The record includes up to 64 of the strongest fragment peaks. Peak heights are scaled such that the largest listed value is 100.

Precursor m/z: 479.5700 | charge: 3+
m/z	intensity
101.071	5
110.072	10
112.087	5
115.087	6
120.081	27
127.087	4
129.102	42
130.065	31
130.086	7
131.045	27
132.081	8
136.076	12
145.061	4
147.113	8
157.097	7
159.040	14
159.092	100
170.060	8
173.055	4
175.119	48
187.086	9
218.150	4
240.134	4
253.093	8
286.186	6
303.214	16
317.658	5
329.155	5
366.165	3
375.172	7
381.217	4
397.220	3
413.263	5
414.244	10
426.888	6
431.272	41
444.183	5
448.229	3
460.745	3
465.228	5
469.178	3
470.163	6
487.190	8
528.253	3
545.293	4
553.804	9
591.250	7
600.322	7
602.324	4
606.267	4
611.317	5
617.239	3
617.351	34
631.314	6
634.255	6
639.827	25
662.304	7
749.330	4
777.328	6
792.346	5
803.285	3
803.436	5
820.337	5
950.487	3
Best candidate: (carb)-DGDRFWWQKR
Match probability: 90%
Mods: carbamylation on the N-terminus | Formula: C65H89N21O17 | Calculated monoisotopic mass: 1435.6745 Da | Matched intensity: 65% | Protein match: Eosinophil peroxidase (EPX, P11678) | Residues: 646-655 | Taxon: Homo sapiens | Observed mass: 1435.688 Da
Fragment matches:
175.119,y1
303.214,y2
431.272,y3
617.351,y4
803.436,y5
553.804,y7^2
611.317,y8^2
639.827,y9^2
426.888,y9^3
159.040,b1
487.190,b4
634.255,b5
820.337,b6
286.186,y2-NH3
413.263,y3-H2O
414.244,y3-NH3
600.322,y4-NH3
545.293,y7-NH3^2
631.314,y9-NH3^2
469.178,b4-H2O
470.163,b4-NH3
131.045,a1
606.267,a5
792.346,a6
145.061,internal GD-CO
173.055,internal GD
329.155,internal GDR
101.071,Imm-Q
112.087,Imm-R-NH3
120.081,Imm-F
159.092,Imm-W

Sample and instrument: Species: Homo sapiens. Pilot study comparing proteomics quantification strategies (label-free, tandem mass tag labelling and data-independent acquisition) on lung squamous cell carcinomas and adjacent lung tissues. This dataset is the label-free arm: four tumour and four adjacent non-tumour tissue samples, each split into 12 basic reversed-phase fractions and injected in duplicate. Digested with trypsin. Fragmentation technique: HCD.